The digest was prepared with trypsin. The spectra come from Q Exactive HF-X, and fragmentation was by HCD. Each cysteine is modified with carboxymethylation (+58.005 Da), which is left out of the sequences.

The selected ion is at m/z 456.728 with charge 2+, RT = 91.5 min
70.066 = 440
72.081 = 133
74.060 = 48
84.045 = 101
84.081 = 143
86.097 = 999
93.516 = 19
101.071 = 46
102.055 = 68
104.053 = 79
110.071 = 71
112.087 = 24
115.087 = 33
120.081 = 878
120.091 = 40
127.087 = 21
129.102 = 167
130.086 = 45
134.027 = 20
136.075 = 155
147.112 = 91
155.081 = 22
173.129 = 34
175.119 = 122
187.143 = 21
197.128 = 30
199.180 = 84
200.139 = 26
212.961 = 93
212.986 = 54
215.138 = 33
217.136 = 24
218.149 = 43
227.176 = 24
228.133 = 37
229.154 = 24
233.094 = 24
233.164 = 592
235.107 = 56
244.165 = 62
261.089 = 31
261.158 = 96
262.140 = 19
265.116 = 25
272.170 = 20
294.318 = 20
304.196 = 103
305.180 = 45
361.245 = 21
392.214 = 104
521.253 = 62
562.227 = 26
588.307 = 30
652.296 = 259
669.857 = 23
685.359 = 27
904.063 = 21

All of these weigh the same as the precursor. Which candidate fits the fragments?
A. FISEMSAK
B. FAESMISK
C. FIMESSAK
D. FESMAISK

C
b and y ions matched in the spectrum: 5 for A, 1 for B, 7 for C and 1 for D.

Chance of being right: 0.99
Annotation:
84.045  immonium E-H2O
84.081  immonium K-NH3
86.097  immonium L/I
102.055  immonium E
104.053  immonium M
120.081  immonium F
129.102  y1-H2O
130.086  y1-NH3
147.112  y1
200.139  y2-H2O
218.149  y2
233.094  int(ME-CO)
233.164  a2
261.089  int(ME)
261.158  b2
305.180  y3
392.214  y4
521.253  b4
652.296  y6